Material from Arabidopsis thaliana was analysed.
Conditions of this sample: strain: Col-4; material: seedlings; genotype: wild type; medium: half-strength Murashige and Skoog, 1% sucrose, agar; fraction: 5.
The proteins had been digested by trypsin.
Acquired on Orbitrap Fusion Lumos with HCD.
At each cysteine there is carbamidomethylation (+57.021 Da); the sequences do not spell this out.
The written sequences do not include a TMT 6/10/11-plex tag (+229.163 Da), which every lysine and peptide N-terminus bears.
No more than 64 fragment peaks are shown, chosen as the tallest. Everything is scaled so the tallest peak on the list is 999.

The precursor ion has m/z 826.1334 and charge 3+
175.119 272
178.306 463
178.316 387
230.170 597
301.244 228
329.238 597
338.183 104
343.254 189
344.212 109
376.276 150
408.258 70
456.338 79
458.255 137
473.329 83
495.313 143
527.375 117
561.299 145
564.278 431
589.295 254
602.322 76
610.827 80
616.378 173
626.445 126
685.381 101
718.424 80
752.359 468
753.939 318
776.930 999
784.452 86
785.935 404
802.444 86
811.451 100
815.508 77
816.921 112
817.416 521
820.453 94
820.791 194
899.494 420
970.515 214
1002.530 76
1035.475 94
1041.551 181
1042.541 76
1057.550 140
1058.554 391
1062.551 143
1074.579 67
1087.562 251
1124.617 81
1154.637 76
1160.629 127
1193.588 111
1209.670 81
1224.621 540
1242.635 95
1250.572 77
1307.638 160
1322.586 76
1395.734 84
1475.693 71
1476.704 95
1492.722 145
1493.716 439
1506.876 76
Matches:
1. VNNAGVAN(deam)ALIQHEWRPK (99%)
Chemical formula: C105[13C]8H180N30[15N]2O30
Calculated monoisotopic mass: 2475.3752 Da
Error: +1.3 ppm
Bond coverage: 11 of 17
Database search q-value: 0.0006
Residues the ladder does not order: N2-G5, Q12-E14, W15-R16
Peaks accounted for:
175.119 272 n/a
178.306 463 n/a
178.316 387 n/a
230.170 597 cleaved tag
301.244 228 a1
329.238 597 b1
338.183 104 n/a
343.254 189 n/a
344.212 109 n/a
376.276 150 y1
408.258 70 y4^2+
456.338 79 n/a
458.255 137 n/a
473.329 83 y2
495.313 143 n/a
527.375 117 n/a
561.299 145 n/a
564.278 431 n/a
589.295 254 n/a
602.322 76 n/a
610.827 80 n/a
616.378 173 n/a
626.445 126 n/a
685.381 101 b5
718.424 80 y9^2+
752.359 468 n/a
753.939 318 y10^2+
776.930 999 n/a
784.452 86 b6
785.935 404 n/a
802.444 86 y11-H2O^2+
811.451 100 y11^2+
815.508 77 y4
816.921 112 n/a
817.416 521 n/a
820.453 94 precursor-NH3^3+
820.791 194 precursor-NH3^3+ isotope
899.494 420 n/a
970.515 214 b8
1002.530 76 b16^2+
1035.475 94 n/a
1041.551 181 b9
1042.541 76 b17-NH3^2+
1057.550 140 n/a
1058.554 391 n/a
1062.551 143 n/a
1074.579 67 y17^2+
1087.562 251 n/a
1124.617 81 n/a
1154.637 76 b10
1160.629 127 n/a
1193.588 111 n/a
1209.670 81 y7
1224.621 540 n/a
1242.635 95 n/a
1250.572 77 n/a
1307.638 160 n/a
1322.586 76 n/a
1395.734 84 n/a
1475.693 71 n/a
1476.704 95 n/a
1492.722 145 n/a
1493.716 439 n/a
1506.876 76 y10